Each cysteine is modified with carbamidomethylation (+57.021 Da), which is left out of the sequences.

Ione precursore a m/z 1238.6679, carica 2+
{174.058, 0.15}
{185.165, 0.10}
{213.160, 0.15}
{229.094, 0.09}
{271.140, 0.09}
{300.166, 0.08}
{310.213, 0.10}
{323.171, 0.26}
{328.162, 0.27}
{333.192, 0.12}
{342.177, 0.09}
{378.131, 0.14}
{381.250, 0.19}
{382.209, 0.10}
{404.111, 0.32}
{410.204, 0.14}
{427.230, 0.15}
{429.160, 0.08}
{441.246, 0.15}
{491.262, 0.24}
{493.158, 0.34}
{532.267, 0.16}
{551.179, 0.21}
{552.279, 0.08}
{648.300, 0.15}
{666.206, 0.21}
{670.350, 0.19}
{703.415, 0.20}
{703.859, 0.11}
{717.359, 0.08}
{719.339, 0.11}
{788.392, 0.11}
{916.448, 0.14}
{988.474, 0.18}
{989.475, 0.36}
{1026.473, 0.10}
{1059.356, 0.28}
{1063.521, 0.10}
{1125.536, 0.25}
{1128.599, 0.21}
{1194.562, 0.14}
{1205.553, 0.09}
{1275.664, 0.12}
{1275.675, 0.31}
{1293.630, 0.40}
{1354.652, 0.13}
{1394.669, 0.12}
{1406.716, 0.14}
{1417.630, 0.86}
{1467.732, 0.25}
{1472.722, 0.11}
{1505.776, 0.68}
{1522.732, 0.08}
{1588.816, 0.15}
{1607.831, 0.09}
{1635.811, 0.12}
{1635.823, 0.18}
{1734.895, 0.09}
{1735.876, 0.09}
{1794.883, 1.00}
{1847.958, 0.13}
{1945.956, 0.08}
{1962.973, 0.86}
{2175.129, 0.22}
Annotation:
- b2, 213.160
- b3, 310.213
- b4, 381.250
- b8, 703.415
- b12, 1128.599
- b13, 1275.675
- b14, 1406.716
- b15, 1505.776
- b17, 1734.895
- b22, 2175.129
- b16-H2O, 1588.816
- a2, 185.165
- int. GGN, 229.094
- int. GNV, 271.140
- int. PAPG, 323.171
- int. GGNV, 328.162
- int. IGGN, 342.177
- int. PAPGPA, 491.262
Assignment: IVPAPGPAPEAQFMVTQIGGNVVAL
Reliability: 0.90
PTMs: none
Error: +0.7 ppm
Intensity explained: 27%
Source protein: Tudor domain-containing protein (NEMVEDRAFT_v1g248415, A7T0X8)
Organism: Nematostella vectensis

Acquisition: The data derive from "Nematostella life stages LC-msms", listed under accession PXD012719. Organism(s): Nematostella vectensis. The proteins had been digested by trypsin. Mass spectrometer: Q Exactive. Multiply charged fragments may be listed at their singly charged m/z, since the data were charge-deconvoluted.